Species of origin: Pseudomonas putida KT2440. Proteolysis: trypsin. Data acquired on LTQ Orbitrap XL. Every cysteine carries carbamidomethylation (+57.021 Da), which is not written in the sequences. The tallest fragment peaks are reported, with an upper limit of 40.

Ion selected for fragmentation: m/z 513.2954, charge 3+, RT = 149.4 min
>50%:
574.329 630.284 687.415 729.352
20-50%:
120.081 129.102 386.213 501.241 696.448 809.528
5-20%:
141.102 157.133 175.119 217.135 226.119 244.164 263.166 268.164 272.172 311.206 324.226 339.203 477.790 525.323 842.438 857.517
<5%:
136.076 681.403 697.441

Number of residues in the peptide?
13 residues.

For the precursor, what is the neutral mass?
1536.864 Da, found by subtracting 1.00728 from the m/z and multiplying the difference by 3.

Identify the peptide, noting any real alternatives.
MLKPILLVEDNPR, probability 99%

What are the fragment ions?
175.12 is y1; 272.17 is y2; 386.21 is y3; 501.24 is y4; 630.28 is y5; 729.35 is y6; 842.44 is y7; 696.45 is b6; 809.53 is b7; 574.33 is y10-H2O 2+; 217.14 is a2; 324.23 is internal PIL

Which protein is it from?
Response regulator receiver protein (PP_2355, Q88KD5), residues 1 to 13.

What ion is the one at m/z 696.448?
Peak m/z 696.448 -> b6: the first 6 residues (MLKPIL), charge 1+.